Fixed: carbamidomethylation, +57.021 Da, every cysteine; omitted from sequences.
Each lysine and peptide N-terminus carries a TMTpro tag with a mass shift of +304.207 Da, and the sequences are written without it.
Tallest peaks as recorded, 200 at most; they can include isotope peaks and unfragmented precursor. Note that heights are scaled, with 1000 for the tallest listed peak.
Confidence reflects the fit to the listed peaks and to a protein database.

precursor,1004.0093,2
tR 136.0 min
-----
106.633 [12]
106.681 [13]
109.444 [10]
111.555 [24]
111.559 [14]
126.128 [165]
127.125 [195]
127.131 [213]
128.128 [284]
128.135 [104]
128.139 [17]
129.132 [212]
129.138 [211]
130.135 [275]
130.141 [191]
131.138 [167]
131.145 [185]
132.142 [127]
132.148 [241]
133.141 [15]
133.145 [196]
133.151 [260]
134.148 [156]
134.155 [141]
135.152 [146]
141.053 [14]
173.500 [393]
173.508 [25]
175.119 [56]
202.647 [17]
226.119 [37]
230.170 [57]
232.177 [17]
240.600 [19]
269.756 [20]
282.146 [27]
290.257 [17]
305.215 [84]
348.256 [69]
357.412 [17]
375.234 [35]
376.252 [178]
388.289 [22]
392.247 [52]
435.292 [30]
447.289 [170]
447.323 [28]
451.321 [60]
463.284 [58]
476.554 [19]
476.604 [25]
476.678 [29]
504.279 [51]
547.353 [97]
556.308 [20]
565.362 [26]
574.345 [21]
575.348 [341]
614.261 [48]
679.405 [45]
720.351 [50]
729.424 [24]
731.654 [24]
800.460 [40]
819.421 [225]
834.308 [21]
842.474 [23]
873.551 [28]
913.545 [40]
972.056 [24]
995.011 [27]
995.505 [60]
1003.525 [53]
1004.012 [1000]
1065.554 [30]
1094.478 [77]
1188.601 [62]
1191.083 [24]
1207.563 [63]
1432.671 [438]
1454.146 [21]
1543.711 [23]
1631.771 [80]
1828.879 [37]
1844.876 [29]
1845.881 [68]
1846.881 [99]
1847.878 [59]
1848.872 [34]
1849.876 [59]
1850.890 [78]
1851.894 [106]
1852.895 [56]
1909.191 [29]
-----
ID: AAQPGALCDVSEELSR, very strong
Chemical formula: C77[13C]7H140N22[15N]2O30S; Monoisotopic mass: 2006.0063 Da; Bonds covered: 11 of 15; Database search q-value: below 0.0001; Protein match: Alpha-taxilin (Txlna, Q6PAM1); Organism: Mus musculus; Neutral mass: 2006.004 Da
Identified fragments: 126.128 -> reporter, 127.125 -> reporter, 127.131 -> reporter, 128.128 -> reporter, 128.135 -> reporter, 128.139 -> reporter, 129.132 -> reporter, 129.138 -> reporter, 130.135 -> reporter, 130.141 -> reporter, 131.138 -> reporter, 131.145 -> reporter, 132.142 -> reporter, 132.148 -> reporter, 133.141 -> reporter, 133.145 -> reporter, 133.151 -> reporter, 134.148 -> reporter, 134.155 -> reporter, 135.152 -> reporter, 175.119 -> y1, 226.119 -> int. QP, 305.215 -> cleaved tag, 348.256 -> a1, 375.234 -> y3, 376.252 -> b1, 447.289 -> b2, 504.279 -> y4, 547.353 -> a3, 575.348 -> b3, 614.261 -> int. PGALCD, 720.351 -> y6, 729.424 -> b5, 800.460 -> b6, 819.421 -> y7, 913.545 -> b7, 995.011 -> p-H2O++, 995.505 -> p-NH3++, 1004.012 -> p++, 1094.478 -> y9, 1188.601 -> b9, 1207.563 -> y10, 1432.671 -> y13, 1543.711 -> y14-NH3, 1631.771 -> y15

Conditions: Taxonomy: Mus musculus. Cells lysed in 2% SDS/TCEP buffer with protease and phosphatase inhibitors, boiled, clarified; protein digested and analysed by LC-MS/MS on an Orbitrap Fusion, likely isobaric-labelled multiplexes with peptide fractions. The proteins underwent trypsin digestion. Fragmentation was carried out by HCD, with Orbitrap Fusion as the instrument.